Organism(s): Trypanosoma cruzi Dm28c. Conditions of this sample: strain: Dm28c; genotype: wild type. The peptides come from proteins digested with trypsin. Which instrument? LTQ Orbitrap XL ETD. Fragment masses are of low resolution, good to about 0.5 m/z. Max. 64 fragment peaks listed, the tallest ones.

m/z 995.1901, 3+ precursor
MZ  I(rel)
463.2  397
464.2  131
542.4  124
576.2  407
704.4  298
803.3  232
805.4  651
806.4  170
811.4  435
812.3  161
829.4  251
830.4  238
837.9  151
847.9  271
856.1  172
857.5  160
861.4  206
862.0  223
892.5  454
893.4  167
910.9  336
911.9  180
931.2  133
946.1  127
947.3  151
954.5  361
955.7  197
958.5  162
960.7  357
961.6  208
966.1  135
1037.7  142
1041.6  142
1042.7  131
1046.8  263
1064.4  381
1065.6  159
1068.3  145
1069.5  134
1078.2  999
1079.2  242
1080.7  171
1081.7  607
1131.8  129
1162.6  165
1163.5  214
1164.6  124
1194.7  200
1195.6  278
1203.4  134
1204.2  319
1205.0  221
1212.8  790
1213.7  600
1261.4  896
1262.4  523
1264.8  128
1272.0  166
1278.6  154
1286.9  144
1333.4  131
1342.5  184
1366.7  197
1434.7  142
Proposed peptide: LTVVFPTAPNPSPSELAVVATSTQLC(cam)QR
Match probability: 90%
Not ruled out: n/a
Monoisotopic mass: 2982.5485 Da
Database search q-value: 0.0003
Protein match: Aminopeptidase (TCDM_00653, V5BWE3)
Protein positions: 182-209
Observed mass: 2982.548 Da
Order taken from the database: L1-F5, P6-A8, P9-A17, A20-T21, C26-R28
Interpreted peaks: 463.2 [y3] | 464.2 [y3 M+1] | 542.4 [b5-18] | 576.2 [y4] | 704.4 [y5] | 805.4 [y6] | 806.4 [y6 M+1] | 829.4 [b8] | 861.4 [b17^2] | 892.5 [y7] | 893.4 [y7 M+1] | 910.9 [b18^2] | 960.7 [b19^2] | 1037.7 [b21-18^2] | 1046.8 [b21^2] | 1064.4 [y9] | 1065.6 [y9 M+1] | 1078.2 [y20^2] | 1131.8 [b23-18^2] | 1163.5 [y10] | 1164.6 [y10 M+1] | 1195.6 [b24-18^2] | 1212.8 [y23^2] | 1261.4 [b25^2]